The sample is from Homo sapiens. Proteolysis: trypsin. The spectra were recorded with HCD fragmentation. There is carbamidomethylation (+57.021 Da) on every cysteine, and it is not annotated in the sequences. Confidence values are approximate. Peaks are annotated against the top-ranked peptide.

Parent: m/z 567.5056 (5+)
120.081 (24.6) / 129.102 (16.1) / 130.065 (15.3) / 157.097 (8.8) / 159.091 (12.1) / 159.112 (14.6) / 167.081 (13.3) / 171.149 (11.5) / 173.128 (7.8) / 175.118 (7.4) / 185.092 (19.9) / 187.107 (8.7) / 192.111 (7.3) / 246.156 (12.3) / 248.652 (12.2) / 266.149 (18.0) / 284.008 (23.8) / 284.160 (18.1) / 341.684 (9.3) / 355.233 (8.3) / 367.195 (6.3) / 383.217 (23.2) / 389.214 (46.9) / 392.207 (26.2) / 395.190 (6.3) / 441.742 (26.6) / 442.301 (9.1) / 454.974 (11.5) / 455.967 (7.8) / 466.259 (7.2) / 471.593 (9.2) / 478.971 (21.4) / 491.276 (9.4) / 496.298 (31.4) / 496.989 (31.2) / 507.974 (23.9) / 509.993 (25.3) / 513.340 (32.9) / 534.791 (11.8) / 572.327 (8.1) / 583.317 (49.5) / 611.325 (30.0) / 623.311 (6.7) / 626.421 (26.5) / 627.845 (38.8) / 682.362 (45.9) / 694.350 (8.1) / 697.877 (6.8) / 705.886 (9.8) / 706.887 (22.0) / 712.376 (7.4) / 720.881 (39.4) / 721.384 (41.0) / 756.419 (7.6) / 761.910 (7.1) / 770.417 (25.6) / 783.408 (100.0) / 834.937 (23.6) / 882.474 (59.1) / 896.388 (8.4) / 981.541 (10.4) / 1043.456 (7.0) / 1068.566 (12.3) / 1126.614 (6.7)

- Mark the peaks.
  [(175.118, "y1 +R"), (246.156, "y2 +A"), (383.217, "y3 +H"), (192.111, "y3++"), (496.298, "y4 +L"), (248.652, "y4++"), (611.325, "y5 +D"), (682.362, "y6 +A"), (341.684, "y6++"), (783.408, "y7 +T"), (392.207, "y7++"), (882.474, "y8 +V"), (441.742, "y8++"), (981.541, "y9 +V"), (491.276, "y9++"), (534.791, "y10++ +S"), (583.317, "y11++ +P"), (389.214, "y11+++"), (442.301, "b4"), (513.340, "b5 +A"), (626.421, "b6 +L"), (1126.614, "b10"), (627.845, "b11++ +Q"), (720.881, "b12++ +W"), (770.417, "b13++ +V"), (834.937, "b14++ +E"), (712.376, "b12-NH3++"), (761.910, "b13-NH3++"), (157.097, "int. PS-CO"), (159.112, "int. SV-CO"), (167.081, "int. PS-H2O"), (185.092, "int. PS"), (187.107, "int. SV"), (266.149, "int. PSV-H2O"), (284.160, "int. PSV"), (120.081, "imm. F"), (159.091, "imm. W"), (721.384, "b12++ iso1")]

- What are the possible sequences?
  KTLVALFTDHQWVEPSVVTADLHAR
Reliability: high, 99%

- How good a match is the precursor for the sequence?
  Using the theoretical m/z of 567.5057, one obtains an error of -0.2 ppm.

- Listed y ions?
  y1, y2, y3, y4, y5, y6, y7, y8, y9, y10 and y11.

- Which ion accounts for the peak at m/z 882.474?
  The peak at m/z 882.474 belongs to y8, i.e. the last 8 residues (VTADLHAR), charge 1+.

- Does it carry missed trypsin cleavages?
  1, located after K1.